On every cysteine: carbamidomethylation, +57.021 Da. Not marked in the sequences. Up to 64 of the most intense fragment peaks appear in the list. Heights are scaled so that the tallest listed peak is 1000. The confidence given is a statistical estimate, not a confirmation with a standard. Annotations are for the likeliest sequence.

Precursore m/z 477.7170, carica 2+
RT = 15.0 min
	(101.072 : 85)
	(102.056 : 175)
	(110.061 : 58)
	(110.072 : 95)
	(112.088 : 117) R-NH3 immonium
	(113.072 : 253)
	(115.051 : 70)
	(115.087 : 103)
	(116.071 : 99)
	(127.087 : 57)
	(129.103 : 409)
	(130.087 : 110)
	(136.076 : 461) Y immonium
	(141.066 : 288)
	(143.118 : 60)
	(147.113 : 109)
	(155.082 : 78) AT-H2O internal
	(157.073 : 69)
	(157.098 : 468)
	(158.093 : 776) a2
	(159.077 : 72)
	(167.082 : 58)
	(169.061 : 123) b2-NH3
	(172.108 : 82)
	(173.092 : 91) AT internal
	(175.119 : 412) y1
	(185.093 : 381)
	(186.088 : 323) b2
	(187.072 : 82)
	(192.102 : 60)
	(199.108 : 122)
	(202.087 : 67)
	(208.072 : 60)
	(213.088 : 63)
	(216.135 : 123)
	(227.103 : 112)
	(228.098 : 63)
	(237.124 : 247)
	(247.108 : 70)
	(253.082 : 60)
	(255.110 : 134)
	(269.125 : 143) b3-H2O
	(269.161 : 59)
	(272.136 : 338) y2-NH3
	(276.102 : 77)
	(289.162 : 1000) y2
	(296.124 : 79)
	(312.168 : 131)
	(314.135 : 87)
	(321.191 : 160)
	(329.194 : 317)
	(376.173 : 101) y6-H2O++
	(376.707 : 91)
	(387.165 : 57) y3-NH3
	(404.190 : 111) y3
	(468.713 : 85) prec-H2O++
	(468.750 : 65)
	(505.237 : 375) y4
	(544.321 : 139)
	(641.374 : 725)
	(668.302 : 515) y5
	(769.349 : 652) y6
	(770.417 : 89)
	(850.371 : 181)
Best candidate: NATYTDNR
Assignment confidence: confident, 99%
Other candidates: none in contention
Modified residues: none; Theoretical neutral mass: 953.4203 Da; Matched intensity: 47%; Bonds covered: 6 of 7; Residues whose order the peaks leave open: N1-A2

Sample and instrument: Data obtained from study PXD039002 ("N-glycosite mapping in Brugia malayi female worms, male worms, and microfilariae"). Taxonomy: Brugia malayi. The sample: material: microfilariae; time: microfilariae; treatment: PNGase F deglycosylation in 18O water; extract: total tryptic peptides (no enrichment). Cleavage enzyme: trypsin. The instrument was Q Exactive, and the fragmentation method was HCD.